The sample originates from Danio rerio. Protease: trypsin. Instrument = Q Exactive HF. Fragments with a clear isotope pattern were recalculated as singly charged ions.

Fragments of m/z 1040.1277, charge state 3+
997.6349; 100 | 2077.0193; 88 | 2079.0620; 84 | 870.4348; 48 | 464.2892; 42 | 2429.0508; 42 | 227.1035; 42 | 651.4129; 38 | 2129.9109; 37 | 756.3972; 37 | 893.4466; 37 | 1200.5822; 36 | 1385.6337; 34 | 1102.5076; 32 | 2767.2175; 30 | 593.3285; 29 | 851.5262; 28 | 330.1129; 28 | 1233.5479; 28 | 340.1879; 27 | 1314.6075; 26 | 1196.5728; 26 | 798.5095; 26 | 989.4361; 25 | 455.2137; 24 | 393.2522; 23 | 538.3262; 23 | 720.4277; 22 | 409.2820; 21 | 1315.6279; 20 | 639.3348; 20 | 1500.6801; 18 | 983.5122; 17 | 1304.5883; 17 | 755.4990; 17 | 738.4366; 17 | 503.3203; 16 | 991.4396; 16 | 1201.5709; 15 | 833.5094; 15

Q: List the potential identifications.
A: MKEDEVEQLMAGQEDANGC(cam)INYEAFVK (near certain, 99%)

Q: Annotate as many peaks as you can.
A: 393.2522 (y3), 464.2892 (y4), 593.3285 (y5), 756.3972 (y6), 870.4348 (y7), 983.5122 (y8), 989.4361 (b8), 1102.5076 (b9), 1200.5822 (y10), 1233.5479 (b10), 1304.5883 (b11), 1314.6075 (y11), 1385.6337 (y12), 1500.6801 (y13)

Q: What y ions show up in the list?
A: y3, y4, y5, y6, y7, y8, y10, y11, y12 and y13.